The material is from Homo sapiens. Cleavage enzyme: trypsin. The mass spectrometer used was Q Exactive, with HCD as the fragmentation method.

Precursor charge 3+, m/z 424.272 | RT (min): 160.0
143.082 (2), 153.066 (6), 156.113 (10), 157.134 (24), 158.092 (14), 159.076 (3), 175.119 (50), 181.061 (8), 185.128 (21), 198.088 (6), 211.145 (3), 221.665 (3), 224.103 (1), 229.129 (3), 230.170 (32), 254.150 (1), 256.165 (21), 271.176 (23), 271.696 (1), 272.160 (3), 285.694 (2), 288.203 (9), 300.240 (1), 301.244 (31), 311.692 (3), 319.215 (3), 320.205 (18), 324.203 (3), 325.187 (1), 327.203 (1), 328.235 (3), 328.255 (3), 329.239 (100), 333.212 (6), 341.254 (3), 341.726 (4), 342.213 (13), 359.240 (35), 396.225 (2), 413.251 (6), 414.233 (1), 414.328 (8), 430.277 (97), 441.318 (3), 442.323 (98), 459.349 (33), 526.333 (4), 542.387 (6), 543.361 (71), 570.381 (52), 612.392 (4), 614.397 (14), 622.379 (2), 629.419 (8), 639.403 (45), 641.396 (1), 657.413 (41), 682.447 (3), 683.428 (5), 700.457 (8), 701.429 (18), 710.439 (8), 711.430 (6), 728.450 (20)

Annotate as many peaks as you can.
ion	m/z
y1	175.119
y2	288.203
y3	359.240
y4	430.277
y5	543.361
y6	614.397
y7	701.429
b1	329.239
b2	442.323
b3	570.381
b4	657.413
b5	728.450
y1-NH3	158.092
y2-NH3	271.176
y3-NH3	342.213
y4-NH3	413.251
y5-NH3	526.333
b4-H2O	639.403
b5-H2O	710.439
b5-NH3	711.430
a1	301.244
a2	414.328
a3	542.387
a4	629.419
a5	700.457
internal-AA	143.082
internal-AL-CO	157.134
internal-SA	159.076
internal-AL	185.128
internal-SAL-H2O	254.150
internal-ALA	256.165
internal-SAL	272.160
internal-ALAA	327.203
intact tag	230.170

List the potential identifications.
[TMT6plex]-VLQSALAAIR
Confidence: confident, 99%

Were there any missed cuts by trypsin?
None were missed.

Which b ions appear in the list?
b1, b2, b3, b4 and b5.

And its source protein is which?
Interleukin enhancer-binding factor 2 (ILF2, Q12905), residues 197 to 206.

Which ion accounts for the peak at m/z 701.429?
m/z 701.429 = y7; the last 7 residues (SALAAIR), charge 1+.